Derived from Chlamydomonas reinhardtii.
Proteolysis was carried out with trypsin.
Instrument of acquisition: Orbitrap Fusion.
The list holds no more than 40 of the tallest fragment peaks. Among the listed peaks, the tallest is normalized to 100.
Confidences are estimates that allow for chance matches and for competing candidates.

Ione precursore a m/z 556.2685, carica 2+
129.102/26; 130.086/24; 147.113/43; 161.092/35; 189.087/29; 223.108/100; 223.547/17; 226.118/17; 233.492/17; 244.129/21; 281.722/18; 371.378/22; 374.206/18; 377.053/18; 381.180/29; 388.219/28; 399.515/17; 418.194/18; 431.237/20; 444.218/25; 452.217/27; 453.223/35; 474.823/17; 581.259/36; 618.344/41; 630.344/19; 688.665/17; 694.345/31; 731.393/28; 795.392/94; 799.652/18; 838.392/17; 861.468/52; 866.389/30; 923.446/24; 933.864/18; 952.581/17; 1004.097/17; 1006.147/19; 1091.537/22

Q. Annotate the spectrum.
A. 795.392 -> y7 | 147.113 -> y1 | 581.259 -> y5 | 453.223 -> y8-H2O^2 | 161.092 -> a2 | 694.345 -> y6 | 381.180 -> y3 | 189.087 -> b2 | 388.219 -> y4-CH4SO | 731.393 -> y7-CH4SO | 452.217 -> y4 | 129.102 -> y1-H2O | 923.446 -> y8 | 130.086 -> y1-NH3 | 630.344 -> y6-CH4SO | 418.194 -> b4

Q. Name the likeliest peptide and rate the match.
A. TSQTLEASM[+15.9949]K, confident